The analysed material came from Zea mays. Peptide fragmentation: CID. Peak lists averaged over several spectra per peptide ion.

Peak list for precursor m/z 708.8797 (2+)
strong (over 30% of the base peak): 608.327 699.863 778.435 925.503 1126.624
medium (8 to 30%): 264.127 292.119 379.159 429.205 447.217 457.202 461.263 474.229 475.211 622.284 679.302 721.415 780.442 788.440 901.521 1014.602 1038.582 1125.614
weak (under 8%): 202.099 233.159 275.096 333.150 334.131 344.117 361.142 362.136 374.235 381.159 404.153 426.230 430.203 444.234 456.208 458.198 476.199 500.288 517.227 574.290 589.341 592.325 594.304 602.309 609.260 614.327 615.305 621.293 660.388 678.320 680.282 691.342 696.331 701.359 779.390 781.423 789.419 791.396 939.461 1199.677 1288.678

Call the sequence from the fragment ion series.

Converting the precursor at m/z 708.8797 (2+) to neutral mass gives 1415.745 Da.

y series, read from the C-terminus, beginning at water plus a proton (19.018):
y? 374.235: +355.217 = unidentified residues
y? 461.263: +87.028 = S
y? 608.327: +147.064 = F
y? 721.415: +113.088 = L/I
y? 778.435: +57.020 = G
y? 925.503: +147.068 = F
y? 1038.582: +113.079 = L/I
y? 1125.614: +87.032 = S
y? 1288.678: +163.064 = Y
Step from the final y ion to the whole peptide (MH+): 128.07 = Q

b series | from N-terminus | start H+ (1.007):
b? 379.159: +378.152 = unidentified residues
b? 696.331: +317.172 = unidentified residues

Combined: QYSLFGLFS[gap 355.217]. These steps give only the mass of each gap. L stands for leucine or isoleucine, which have the same mass.

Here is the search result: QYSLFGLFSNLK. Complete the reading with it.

- NLK: calculated 355.222, observed 355.217
Peptide mass: 1415.745 Da (calculated).

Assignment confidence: almost certain, 99%
Ions assigned: 374.235 = y3, 461.263 = y4, 608.327 = y5, 721.415 = y6, 778.435 = y7, 925.503 = y8, 1038.582 = y9, 1125.614 = y10, 1288.678 = y11, 379.159 = b3, 696.331 = b6, 444.234 = y4-NH3, 275.096 = b2-NH3, 361.142 = b3-H2O, 474.229 = b4-H2O, 475.211 = b4-NH3, 621.293 = b5-H2O, 622.284 = b5-NH3, 678.320 = b6-H2O, 679.302 = b6-NH3, 791.396 = b7-H2O, 264.127 = a2, 699.863 = prec-H2O^2, 1126.624 = y10 iso1